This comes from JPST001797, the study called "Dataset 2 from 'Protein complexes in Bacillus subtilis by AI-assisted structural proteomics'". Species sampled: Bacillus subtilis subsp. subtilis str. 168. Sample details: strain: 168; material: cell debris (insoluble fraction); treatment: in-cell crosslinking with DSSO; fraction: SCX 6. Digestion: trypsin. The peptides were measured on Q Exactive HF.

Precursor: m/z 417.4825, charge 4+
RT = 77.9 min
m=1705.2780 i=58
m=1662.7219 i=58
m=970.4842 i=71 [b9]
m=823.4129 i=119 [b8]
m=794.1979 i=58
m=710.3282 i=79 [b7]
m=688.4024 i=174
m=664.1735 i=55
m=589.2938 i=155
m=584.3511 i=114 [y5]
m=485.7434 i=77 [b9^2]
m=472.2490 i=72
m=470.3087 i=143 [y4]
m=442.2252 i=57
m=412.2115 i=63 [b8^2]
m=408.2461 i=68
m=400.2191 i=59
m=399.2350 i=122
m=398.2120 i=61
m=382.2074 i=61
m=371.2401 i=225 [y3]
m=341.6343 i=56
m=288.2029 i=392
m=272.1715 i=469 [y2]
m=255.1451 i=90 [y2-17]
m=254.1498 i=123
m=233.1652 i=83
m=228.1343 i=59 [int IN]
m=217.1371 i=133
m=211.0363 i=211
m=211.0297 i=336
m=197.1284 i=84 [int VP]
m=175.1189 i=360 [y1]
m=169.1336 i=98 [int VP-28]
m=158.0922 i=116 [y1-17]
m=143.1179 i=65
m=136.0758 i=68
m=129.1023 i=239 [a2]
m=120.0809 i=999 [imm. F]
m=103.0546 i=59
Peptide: GVEHMVGLFINVVPR 99%
Calculated monoisotopic mass: 1665.9025 Da; Backbone bonds with an ion: 8 of 14; Protein match: Surfactin synthase subunit 3 (srfAC, Q08787); Residues: 290-304; Species: Bacillus subtilis; Order not fixed by the main ion series: G1-G7